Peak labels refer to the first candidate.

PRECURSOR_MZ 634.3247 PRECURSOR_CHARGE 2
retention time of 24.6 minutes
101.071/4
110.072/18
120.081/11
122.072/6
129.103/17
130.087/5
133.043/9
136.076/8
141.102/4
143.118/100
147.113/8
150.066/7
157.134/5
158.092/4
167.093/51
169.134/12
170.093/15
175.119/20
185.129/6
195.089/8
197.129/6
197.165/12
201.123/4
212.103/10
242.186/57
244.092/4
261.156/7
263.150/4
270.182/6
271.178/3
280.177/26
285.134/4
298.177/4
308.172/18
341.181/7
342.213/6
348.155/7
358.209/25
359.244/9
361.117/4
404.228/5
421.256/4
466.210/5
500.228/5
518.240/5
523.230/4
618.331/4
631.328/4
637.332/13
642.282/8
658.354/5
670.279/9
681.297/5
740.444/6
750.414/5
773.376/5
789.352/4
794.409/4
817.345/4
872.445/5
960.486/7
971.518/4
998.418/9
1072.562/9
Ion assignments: 147.11 -> y(1) +K, 261.16 -> y(2) +N, 358.21 -> y(3) +P, 518.24 -> y(4) +C[Carbamidomethyl], 631.33 -> y(5) +L, 960.49 -> y(8) +LTD, 195.09 -> b(1) +[Carbamidomethyl]-H, 308.17 -> b(2) +L, 421.26 -> b(3) +L, 637.33 -> b(5) +TD, 750.41 -> b(6) +L, 129.10 -> y(1)-H2O, 130.09 -> y(1)-NH3, 341.18 -> y(3)-NH3, 500.23 -> y(4)-H2O, 167.09 -> a(1), 280.18 -> a(2), 110.07 -> imm H, 133.04 -> imm C(cam)
Possible sequences: {"[Carbamidomethyl]-HLLTDLC[Carbamidomethyl]PNK": 0.70, "H[Carbamidomethyl]LLTDLC[Carbamidomethyl]PNK": 0.20}
Localization is not certain.
Observed mass: 1266.635 Da

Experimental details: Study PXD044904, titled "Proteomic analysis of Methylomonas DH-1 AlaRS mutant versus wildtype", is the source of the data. Source species: Methylomonas sp. Recorded for this sample: strain: DH-1; material: cells; medium: nitrate mineral salts medium with 20% methane. Digestion protease: trypsin. The instrument in this experiment was Q Exactive Plus; ions were fragmented by HCD.